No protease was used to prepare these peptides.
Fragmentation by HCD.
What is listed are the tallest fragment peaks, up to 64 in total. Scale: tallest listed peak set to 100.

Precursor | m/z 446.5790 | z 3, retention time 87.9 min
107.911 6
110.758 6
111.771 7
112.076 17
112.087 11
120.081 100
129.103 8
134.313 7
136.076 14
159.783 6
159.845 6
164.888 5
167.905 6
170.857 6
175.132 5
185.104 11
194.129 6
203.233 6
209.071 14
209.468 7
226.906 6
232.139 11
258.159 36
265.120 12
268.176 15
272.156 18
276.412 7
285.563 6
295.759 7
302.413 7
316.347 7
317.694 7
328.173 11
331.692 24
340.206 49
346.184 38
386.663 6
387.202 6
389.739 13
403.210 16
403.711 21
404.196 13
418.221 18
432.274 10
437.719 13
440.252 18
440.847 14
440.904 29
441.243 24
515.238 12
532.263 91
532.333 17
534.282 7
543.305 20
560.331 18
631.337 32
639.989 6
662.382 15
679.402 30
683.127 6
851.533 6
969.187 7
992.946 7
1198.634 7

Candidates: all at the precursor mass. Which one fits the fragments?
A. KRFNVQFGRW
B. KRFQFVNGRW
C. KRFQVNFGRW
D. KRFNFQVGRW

KRFQFVNGRW, option B.

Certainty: very strong
Assignments: y3 = 418.221 | y4 = 532.263 | y5 = 631.337 | b3 = 432.274 | b4 = 560.331 | y4-NH3 = 515.238 | b2-NH3 = 268.176 | b4-NH3 = 543.305 | b4-NH3++ = 272.156 | a4 = 532.333 | prec-NH3+++ = 440.904 | int(NGR) = 328.173 | imm R-NH3 = 112.087 | imm F = 120.081